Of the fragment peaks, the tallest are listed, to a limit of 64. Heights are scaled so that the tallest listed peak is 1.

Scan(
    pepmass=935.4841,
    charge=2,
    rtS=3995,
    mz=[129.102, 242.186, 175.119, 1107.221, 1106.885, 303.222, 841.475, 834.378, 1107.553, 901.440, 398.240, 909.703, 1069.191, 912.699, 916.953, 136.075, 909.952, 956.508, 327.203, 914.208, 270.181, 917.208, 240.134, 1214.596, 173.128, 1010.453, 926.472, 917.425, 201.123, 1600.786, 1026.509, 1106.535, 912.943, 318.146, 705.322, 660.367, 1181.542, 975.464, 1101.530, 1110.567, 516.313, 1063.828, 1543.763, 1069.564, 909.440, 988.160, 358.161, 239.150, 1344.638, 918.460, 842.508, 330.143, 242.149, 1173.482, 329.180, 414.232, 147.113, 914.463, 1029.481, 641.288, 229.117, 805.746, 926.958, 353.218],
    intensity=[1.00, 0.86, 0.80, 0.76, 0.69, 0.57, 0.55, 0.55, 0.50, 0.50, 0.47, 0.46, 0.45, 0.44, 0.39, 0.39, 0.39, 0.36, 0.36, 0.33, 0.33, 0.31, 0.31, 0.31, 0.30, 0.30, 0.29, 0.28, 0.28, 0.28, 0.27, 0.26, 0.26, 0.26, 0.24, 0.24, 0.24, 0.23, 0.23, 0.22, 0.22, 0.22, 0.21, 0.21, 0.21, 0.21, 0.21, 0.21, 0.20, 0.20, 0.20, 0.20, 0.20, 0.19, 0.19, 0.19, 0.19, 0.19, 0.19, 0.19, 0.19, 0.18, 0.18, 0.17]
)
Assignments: 129.102 a1, 242.186 a2, 901.440 y7, 136.075 Y immonium, 327.203 b3, 270.181 b2, 1214.596 y10, 926.472 p-H2O++, 1600.786 y14, 705.322 y5, 1543.763 y13, 414.232 b4, 147.113 y1, 926.958 p-NH3++
Leading candidate: [+57.0215]-VLGSLEALEPVHYEEK, probability 0.35

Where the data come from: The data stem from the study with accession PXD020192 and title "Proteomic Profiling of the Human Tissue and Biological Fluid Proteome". Organism: Homo sapiens. enzyme=trypsin. Instrument = Q Exactive HF; fragmentation = HCD.